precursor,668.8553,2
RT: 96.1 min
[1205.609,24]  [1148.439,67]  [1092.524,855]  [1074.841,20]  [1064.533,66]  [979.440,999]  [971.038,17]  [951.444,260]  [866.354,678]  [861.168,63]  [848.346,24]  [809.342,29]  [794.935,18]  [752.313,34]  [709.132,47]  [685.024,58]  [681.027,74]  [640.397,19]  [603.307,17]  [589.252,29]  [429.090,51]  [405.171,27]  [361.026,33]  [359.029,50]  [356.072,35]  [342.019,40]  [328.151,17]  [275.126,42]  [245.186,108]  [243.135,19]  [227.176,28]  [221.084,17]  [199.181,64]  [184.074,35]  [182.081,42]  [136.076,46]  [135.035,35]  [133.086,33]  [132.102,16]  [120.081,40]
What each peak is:
y1 +L	132.102
y2 +L	245.186
b2 +HH	275.126
b5 +AQD	589.252
b6 +Y	752.313
b7 +G	809.342
b7++	405.171
b8 +G	866.354
b9 +L	979.440
b10 +L	1092.524
b11 +L	1205.609
b11++	603.307
y2-H2O	227.176
b3-H2O	328.151
b8-H2O	848.346
a9	951.444
a10	1064.533
Y immonium	136.076
Call: HHAQDYGGLLLL - secure
Mods: none
Elemental formula: C61H93N17O17
Share of listed intensity explained: 79%
Bonds covered: 8 of 11
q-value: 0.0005
Observed mass: 1335.696 Da

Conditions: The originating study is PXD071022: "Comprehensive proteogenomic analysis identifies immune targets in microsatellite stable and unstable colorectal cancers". Species of origin: Homo sapiens. Sample details: material: primary tumor tissue (colon); clinical group: colorectal adenocarcinoma; extract: HLA class I peptides (W6/32 immunoprecipitation). Protease digestion: not performed. Note that the instrument was Orbitrap Ascend.